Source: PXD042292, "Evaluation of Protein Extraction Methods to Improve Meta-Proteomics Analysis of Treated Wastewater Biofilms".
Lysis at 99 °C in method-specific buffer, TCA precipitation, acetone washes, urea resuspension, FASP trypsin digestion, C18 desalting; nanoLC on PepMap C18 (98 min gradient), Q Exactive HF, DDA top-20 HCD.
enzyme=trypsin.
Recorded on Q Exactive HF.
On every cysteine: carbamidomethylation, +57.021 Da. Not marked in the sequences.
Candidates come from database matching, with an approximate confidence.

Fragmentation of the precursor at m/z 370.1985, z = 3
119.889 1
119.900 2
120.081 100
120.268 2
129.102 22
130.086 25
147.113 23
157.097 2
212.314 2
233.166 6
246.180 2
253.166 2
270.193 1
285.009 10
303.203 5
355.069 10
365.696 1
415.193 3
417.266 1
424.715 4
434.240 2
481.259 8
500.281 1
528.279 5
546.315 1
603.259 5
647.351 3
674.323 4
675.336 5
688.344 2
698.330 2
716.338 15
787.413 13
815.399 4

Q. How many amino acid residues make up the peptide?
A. 9 residues.

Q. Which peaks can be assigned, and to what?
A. y1 (147.113), y2 (246.180), y3 (303.203), y4 (434.240), y7++ (424.715), y8++ (481.259), b3 (417.266), b5 (675.336), y1-H2O (129.102), y1-NH3 (130.086), y6-H2O (674.323), a2 (233.166), a5 (647.351), int GV (157.097), int LR (270.193), int REE (415.193), int LREE (528.279), F immonium (120.081)

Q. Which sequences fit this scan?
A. FLREEMGVK
ID confidence: 99%

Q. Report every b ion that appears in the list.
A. b3 and b5.

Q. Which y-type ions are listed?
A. y1, y2, y3, y4, y7 and y8.

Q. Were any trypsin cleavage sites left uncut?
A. The chain stayed uncut after R3, which makes 1.